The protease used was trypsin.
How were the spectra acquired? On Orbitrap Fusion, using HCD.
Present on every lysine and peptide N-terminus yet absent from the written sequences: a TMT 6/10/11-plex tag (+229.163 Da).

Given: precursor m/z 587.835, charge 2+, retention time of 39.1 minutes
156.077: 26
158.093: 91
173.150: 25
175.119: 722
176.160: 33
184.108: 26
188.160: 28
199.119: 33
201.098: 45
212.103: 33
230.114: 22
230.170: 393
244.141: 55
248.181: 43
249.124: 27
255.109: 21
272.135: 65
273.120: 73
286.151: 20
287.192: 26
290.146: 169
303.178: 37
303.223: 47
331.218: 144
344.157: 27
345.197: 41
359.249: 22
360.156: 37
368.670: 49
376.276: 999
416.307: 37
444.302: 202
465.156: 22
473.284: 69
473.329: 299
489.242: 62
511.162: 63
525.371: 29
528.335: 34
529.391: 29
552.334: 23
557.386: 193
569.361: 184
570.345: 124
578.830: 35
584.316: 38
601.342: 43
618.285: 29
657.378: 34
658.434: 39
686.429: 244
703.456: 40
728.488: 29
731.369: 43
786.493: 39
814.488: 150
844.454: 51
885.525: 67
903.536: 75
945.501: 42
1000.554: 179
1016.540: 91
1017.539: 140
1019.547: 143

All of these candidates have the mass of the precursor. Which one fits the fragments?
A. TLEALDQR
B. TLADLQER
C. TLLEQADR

Answer: C

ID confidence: 99%
Peaks accounted for:
- 158.093: y1-NH3
- 175.119: y1
- 230.170: cleaved tag
- 272.135: y2-H2O
- 273.120: y2-NH3
- 290.146: y2
- 303.223: a1
- 331.218: b1
- 344.157: y3-NH3
- 416.307: a2
- 444.302: b2
- 489.242: y4
- 529.391: a3
- 557.386: b3
- 578.830: precursor-H2O(2+)
- 618.285: y5
- 658.434: a4
- 686.429: b4
- 731.369: y6
- 786.493: a5
- 814.488: b5
- 844.454: y7
- 885.525: b6
- 1000.554: b7